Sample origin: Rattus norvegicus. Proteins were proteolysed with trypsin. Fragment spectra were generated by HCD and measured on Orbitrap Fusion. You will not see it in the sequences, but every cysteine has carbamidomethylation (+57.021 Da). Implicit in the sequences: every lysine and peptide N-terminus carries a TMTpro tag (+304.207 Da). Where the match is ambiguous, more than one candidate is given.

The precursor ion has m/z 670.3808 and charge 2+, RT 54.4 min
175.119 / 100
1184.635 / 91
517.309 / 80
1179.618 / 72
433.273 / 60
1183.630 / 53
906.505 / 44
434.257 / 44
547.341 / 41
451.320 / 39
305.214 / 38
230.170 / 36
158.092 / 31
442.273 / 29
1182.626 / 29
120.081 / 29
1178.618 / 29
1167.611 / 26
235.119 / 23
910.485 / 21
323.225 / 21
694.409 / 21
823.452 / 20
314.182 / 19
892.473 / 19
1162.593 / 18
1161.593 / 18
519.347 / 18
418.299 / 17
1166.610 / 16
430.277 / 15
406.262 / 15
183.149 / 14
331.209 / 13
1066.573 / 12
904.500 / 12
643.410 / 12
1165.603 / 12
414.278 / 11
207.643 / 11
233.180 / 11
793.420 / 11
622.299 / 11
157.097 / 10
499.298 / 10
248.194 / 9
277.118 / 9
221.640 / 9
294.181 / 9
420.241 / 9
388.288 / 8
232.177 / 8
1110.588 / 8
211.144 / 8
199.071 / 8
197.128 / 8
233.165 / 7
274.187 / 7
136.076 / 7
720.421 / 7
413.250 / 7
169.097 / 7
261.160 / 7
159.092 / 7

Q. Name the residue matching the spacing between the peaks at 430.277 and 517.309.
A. The residue matching the gap of 87.032 is serine (S), residue mass 87.032.

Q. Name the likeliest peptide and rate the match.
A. ELFESVGVR [99%]

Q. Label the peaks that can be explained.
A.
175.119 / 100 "y1"
1184.635 / 91 "?"
517.309 / 80 "y5"
1179.618 / 72 "?"
433.273 / 60 "?"
1183.630 / 53 "?"
906.505 / 44 "y8"
434.257 / 44 "b1"
547.341 / 41 "b2"
451.320 / 39 "?"
305.214 / 38 "cleaved tag"
230.170 / 36 "?"
158.092 / 31 "y1-NH3"
442.273 / 29 "?"
1182.626 / 29 "?"
120.081 / 29 "immonium F"
1178.618 / 29 "?"
1167.611 / 26 "?"
235.119 / 23 "?"
910.485 / 21 "b5"
323.225 / 21 "?"
694.409 / 21 "b3"
823.452 / 20 "b4"
314.182 / 19 "y3-NH3"
892.473 / 19 "b5-H2O"
1162.593 / 18 "?"
1161.593 / 18 "?"
519.347 / 18 "a2"
418.299 / 17 "?"
1166.610 / 16 "?"
430.277 / 15 "y4"
406.262 / 15 "a1"
183.149 / 14 "?"
331.209 / 13 "y3"
1066.573 / 12 "b7"
904.500 / 12 "?"
643.410 / 12 "?"
1165.603 / 12 "?"
414.278 / 11 "?"
207.643 / 11 "?"
233.180 / 11 "?"
793.420 / 11 "y7"
622.299 / 11 "?"
157.097 / 10 "internal VG"
499.298 / 10 "y5-H2O"
248.194 / 9 "?"
277.118 / 9 "internal FE"
221.640 / 9 "?"
294.181 / 9 "?"
420.241 / 9 "?"
388.288 / 8 "?"
232.177 / 8 "?"
1110.588 / 8 "?"
211.144 / 8 "?"
199.071 / 8 "?"
197.128 / 8 "?"
233.165 / 7 "internal LF-CO"
274.187 / 7 "y2"
136.076 / 7 "?"
720.421 / 7 "?"
413.250 / 7 "y4-NH3"
169.097 / 7 "?"
261.160 / 7 "internal LF"
159.092 / 7 "?"

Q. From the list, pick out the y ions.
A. y1, y2, y3, y4, y5, y7 and y8.

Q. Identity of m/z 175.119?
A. m/z 175.119 is assigned as y1, that is, the last residue (R), charge 1+.

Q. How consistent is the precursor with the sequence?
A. Against the calculated m/z of 670.3807, the error is +0.2 ppm.

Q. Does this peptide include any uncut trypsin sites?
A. It has none.